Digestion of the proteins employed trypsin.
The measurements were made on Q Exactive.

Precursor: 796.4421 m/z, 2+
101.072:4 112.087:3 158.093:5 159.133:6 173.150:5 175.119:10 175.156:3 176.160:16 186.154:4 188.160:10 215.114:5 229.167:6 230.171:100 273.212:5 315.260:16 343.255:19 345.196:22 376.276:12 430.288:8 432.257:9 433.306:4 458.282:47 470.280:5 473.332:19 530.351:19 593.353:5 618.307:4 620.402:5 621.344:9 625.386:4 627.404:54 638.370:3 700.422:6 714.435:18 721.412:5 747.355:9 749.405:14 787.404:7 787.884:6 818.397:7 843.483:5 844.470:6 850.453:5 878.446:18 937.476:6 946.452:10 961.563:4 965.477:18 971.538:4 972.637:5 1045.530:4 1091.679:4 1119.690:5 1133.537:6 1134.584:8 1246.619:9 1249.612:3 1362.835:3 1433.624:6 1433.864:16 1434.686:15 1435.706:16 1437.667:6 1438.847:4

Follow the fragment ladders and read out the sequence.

With a charge of 2+, the precursor at m/z 796.4421 amounts to 1590.870 Da as a neutral molecule.

With water plus a proton (19.018) as the starting point, the y ladder from the C-terminus reads:
y1 376.276: +357.258 = K(+229.16)
y3 530.351: +154.075 = a gap that could be G + P
y4 627.404: +97.053 = P
y5 714.435: +87.031 = S
y6 843.483: +129.048 = E
y7 971.538: +128.055 = Q
Taking the last y ion from MH+ leaves 620.34 = a gap (residues unknown)

b fragments, read from the N-terminus, starting with one proton (1.007):
b1 343.255: +342.248 = L/I with the terminal +229.16
b2 458.282: +115.027 = D
b3 621.344: +163.062 = Y
b4 749.405: +128.061 = Q
b5 878.446: +129.041 = E
b6 965.477: +87.031 = S

Result: [+229.1629]-LDYQESP<154.075>K[+229.1629], incomplete where a mass is shown. Leu and Ile weigh the same, so both are written L.

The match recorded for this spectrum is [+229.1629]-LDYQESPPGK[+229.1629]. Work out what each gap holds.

- PG: calculated 154.074, observed 154.075
Its calculated mass is 1590.866 Da, and the precursor gives 1590.870.

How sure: near certain, 99%
Fragment annotation:
* 101.072 = imm(Q)
* 230.171 = intact tag
* 315.260 = a1
* 343.255 = b1
* 376.276 = y1
* 430.288 = a2
* 458.282 = b2
* 530.351 = y3
* 593.353 = a3
* 621.344 = b3
* 627.404 = y4
* 714.435 = y5
* 721.412 = a4
* 749.405 = b4
* 843.483 = y6
* 850.453 = a5
* 878.446 = b5
* 965.477 = b6
* 971.538 = y7
Apparently also in the isolation window: [+229.1629]-DIC[+57.0215]EAQVNSLGR, charge 2, m/z 795.91; its peaks: y1 175.119, y4 432.257, b4 747.355, b5 818.397, y8 844.470, b6 946.452, y10 1133.537, y11 1246.619